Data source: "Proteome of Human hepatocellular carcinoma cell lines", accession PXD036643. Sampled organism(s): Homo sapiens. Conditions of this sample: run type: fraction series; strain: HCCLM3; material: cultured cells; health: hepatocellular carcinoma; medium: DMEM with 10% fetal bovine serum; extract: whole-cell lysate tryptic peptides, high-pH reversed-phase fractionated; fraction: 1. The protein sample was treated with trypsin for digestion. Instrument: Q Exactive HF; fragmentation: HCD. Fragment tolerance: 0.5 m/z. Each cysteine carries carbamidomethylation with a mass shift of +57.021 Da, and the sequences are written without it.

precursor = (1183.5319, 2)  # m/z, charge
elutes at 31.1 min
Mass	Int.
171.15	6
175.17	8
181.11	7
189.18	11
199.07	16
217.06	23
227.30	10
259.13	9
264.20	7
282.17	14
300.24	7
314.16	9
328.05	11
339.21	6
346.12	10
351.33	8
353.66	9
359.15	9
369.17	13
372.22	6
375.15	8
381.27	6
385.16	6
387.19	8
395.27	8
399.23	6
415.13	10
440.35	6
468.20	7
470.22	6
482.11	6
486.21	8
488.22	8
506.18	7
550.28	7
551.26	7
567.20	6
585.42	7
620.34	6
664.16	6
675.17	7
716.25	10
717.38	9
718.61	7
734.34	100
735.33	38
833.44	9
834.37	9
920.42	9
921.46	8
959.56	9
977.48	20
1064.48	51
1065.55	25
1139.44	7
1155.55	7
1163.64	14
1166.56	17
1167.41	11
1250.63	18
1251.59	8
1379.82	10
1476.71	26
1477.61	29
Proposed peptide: SEESAPTTSPESVSGSVPSSGSSGR
How sure: 0.99
Modified residues: none
Molecular formula: C93H152N28O44
Mass error: -1.0 ppm
Explained intensity: 61%
Bond coverage: 13 of 24
Protein's organism: Homo sapiens
Observed mass: 2365.049 Da
Peaks accounted for: 175.17 y1 | 550.28 y6 | 734.34 y8 | 833.44 y9 | 920.42 y10 | 977.48 y11 | 1064.48 y12 | 1163.64 y13 | 1250.63 y14 | 1379.82 y15 | 1476.71 y16 | 217.06 b2 | 346.12 b3 | 620.34 y7-NH3 | 716.25 y8-H2O | 199.07 b2-H2O | 328.05 b3-H2O | 415.13 b4-H2O | 486.21 b5-H2O | 189.18 a2 | 959.56 y11-H2O or a10 | 735.33 y8 isotope | 1065.55 y12 isotope | 1251.59 y14 isotope | 1477.61 y16 isotope